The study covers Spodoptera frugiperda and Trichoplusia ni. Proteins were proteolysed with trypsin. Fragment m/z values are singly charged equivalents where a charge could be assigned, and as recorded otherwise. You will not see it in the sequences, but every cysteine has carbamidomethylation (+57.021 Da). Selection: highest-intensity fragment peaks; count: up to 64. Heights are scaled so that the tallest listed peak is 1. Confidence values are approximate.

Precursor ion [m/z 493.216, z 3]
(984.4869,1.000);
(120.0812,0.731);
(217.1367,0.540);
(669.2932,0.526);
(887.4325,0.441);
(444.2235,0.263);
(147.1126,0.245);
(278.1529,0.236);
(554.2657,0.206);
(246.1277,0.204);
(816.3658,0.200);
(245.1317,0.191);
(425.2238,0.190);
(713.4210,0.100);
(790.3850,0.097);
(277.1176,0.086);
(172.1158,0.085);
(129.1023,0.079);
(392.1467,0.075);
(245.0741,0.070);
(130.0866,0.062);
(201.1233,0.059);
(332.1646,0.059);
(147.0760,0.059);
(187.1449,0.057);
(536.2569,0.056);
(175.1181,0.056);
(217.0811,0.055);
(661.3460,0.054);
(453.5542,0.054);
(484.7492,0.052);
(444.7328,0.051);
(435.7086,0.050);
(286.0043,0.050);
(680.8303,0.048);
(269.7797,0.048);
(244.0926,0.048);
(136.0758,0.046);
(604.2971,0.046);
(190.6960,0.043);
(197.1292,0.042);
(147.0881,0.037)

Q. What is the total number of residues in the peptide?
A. Residue count: 12.

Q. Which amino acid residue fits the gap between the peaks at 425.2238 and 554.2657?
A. Gap of 129.0419 observed, consistent with residue mass 129.0426 for glutamate (E).

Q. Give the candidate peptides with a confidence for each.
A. MISSENFDEFMK, secure

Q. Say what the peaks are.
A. 120.0812 [immonium F] | 129.1023 [y1-H2O] | 130.0866 [y1-NH3] | 147.1126 [y1] | 201.1233 [int. IS] | 217.0811 [int. SE] | 217.1367 [a2] | 244.0926 [int. EN] | 245.1317 [b2] | 277.1176 [int. EF] | 278.1529 [y2] | 332.1646 [b3] | 392.1467 [int. FDE] | 425.2238 [y3] | 536.2569 [y4-H2O] | 554.2657 [y4] | 669.2932 [y5] | 816.3658 [y6]

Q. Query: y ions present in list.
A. y1, y2, y3, y4, y5 and y6.

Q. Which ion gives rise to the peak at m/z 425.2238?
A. m/z: 425.2238 | Ion: y3 | Description: the last 3 residues (FMK), charge 1+

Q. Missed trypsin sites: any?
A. No site was missed.

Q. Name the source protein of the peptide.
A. Fatty acid-binding protein, muscle (LOC113493519, A0A7E5VGA5, Trichoplusia ni), residues 10 to 21.